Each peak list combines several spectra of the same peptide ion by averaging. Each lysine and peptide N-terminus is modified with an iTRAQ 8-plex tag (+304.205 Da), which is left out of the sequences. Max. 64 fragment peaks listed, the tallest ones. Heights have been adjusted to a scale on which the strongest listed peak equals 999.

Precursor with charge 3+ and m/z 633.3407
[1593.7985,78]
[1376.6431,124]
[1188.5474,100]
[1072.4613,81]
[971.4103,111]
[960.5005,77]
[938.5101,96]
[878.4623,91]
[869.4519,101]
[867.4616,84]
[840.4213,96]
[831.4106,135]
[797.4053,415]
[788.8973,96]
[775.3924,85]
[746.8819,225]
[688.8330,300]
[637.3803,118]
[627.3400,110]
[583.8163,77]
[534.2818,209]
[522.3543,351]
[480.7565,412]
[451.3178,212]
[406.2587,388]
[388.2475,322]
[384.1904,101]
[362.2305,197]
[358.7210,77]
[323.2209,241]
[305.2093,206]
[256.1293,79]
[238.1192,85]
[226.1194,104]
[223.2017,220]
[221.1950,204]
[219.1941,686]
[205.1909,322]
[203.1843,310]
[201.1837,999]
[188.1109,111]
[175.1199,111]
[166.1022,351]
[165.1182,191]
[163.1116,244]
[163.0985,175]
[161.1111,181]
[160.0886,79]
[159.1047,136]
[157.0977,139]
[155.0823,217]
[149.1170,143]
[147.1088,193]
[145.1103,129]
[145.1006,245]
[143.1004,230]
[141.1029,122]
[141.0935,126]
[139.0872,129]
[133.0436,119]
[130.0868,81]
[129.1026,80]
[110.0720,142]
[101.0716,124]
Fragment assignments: 451.32 (y1 +K) | 522.35 (y2 +A) | 637.38 (y3 +D) | 867.46 (y5 +TE) | 938.51 (y6 +A) | 746.88 (y11 2+) | 406.26 (b1 +T) | 358.72 (b4 2+ +PGR) | 960.50 (b6 +ED) | 480.76 (b6 2+) | 1376.64 (b10) | 688.83 (b10 2+) | 627.34 (parent-H2O 3+) | 305.21 (tag ion)
Rank 1: TPGREDATEDAK, probability 0.99
PTMs: only the fixed ones
Chemical formula: C65[13C]14H132N22[15N]2O29
Intensity explained: 23%
Bond coverage: 7 of 11
From protein: PTS system glucose-specific EIICB component (ptsG, P69786)
Protein positions: 383-394
Species: Escherichia coli
Order not shown by the fragments: P2-R4, E5-D6, T8-E9

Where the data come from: Sample from Escherichia coli. The experiment used HCD for fragmentation.